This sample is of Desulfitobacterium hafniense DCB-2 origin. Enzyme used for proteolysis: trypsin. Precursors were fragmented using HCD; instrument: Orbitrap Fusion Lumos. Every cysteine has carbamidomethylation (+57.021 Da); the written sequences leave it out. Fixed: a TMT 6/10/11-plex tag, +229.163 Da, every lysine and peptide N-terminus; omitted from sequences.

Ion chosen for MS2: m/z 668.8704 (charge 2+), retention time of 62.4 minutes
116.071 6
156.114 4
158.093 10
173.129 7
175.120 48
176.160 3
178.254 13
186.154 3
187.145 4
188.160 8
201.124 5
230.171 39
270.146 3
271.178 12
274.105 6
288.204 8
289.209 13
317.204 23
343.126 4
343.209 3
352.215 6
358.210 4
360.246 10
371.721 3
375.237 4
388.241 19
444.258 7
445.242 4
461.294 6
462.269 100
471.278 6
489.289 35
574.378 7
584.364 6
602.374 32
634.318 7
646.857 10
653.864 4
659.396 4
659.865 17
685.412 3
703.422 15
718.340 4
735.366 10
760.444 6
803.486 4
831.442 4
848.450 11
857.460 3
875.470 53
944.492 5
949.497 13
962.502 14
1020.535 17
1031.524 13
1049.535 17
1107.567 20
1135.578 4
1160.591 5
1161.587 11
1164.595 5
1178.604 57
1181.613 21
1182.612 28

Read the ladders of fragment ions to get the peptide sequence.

A precursor at m/z 668.8704 with charge 2+ means a neutral mass of 1335.726 Da.

y-ion ladder, read starting at the C-terminus, from H2O plus a proton (19.018):
y1 175.120: +156.102 = R
y2 288.204: +113.084 = L/I
y3 375.237: +87.033 = S
y4 462.269: +87.032 = S
y6 634.318: +172.049 = tentatively D + G, order unknown
y7 735.366: +101.048 = T
y8 848.450: +113.084 = L/I
y9 949.497: +101.047 = T
y10 1020.535: +71.038 = A
The last y ion falls 316.20 short of MH+, which corresponds to S with the terminal +229.16

b ladder, read from the N-terminal end, beginning with a proton (1.007):
b1 317.204: +316.197 = S with the terminal +229.16
b2 388.241: +71.037 = A
b3 489.289: +101.048 = T
b4 602.374: +113.085 = L/I
b5 703.422: +101.048 = T
b6 760.444: +57.022 = G
b7 875.470: +115.026 = D
b8 962.502: +87.032 = S
b9 1049.535: +87.033 = S
Mass difference, last b ion to MH+ minus H2O: 269.19 = tentatively L/I + R, order unknown

The match is the peptide SATLTGDSSIR. Its calculated mass is 1335.720 Da. Note that the steps do not separate L from I.

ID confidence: 0.99
Fragment annotation:
y1-NH3 158.093
internal SI-CO 173.129
y1 175.120
internal SI 201.124
tag ion 230.171
y2-NH3 271.178
internal TGD 274.105
y2 288.204
a1 289.209
b1 317.204
y3-NH3 358.210
a2 360.246
y3 375.237
b2 388.241
y4-H2O 444.258
y4-NH3 445.242
a3 461.294
y4 462.269
b3-H2O 471.278
b3 489.289
a4 574.378
b4-H2O 584.364
b4 602.374
y6 634.318
prec-H2O++ 659.865
b5-H2O 685.412
b5 703.422
y7-NH3 718.340
y7 735.366
b6 760.444
y8 848.450
b7-H2O 857.460
b7 875.470
b8-H2O 944.492
y9 949.497
b8 962.502
y10 1020.535
b9-H2O 1031.524
b9 1049.535